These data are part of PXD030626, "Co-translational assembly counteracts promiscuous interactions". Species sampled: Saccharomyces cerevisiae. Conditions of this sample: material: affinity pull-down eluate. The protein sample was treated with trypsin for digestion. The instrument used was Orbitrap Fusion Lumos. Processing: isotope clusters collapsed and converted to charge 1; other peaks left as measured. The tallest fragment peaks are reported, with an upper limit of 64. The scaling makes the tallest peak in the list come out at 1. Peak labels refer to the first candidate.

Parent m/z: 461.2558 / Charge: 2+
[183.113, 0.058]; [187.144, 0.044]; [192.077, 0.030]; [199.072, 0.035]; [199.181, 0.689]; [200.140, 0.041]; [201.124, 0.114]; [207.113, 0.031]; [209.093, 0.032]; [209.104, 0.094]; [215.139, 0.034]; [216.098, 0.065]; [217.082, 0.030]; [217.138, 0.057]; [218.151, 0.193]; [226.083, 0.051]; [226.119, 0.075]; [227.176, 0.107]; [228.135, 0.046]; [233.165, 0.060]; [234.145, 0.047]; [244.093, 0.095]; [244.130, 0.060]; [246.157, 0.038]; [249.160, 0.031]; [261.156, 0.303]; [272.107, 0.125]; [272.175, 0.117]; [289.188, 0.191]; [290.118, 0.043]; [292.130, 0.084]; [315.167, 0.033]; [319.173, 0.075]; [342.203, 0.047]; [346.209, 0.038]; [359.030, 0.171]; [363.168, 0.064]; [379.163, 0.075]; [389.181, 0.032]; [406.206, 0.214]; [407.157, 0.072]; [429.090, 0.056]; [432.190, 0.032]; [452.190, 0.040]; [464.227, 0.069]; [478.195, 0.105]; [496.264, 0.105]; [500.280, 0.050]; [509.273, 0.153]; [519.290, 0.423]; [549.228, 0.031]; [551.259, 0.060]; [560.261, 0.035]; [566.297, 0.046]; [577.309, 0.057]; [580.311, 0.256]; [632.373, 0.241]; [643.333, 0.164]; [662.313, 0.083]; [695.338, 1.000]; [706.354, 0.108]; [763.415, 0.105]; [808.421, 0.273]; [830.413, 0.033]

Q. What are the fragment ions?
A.
218.151  y2 +AK
289.188  y3 +A
509.273  y5 +GY
580.311  y6 +A
695.338  y7 +D
808.421  y8 +L
227.176  b2 +LL
342.203  b3 +D
200.140  y2-H2O
201.124  y2-NH3
199.181  a2
244.093  int. DAG
292.130  int. AGY
363.168  int. AGYA
407.157  int. DAGY

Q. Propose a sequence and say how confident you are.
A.
1. LLDAGYAAK, probability 0.99

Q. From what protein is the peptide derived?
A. Serine/threonine-protein phosphatase PP-Z1 (PPZ1, P26570), residues 370 to 378 (other genes whose proteins hold it: 1).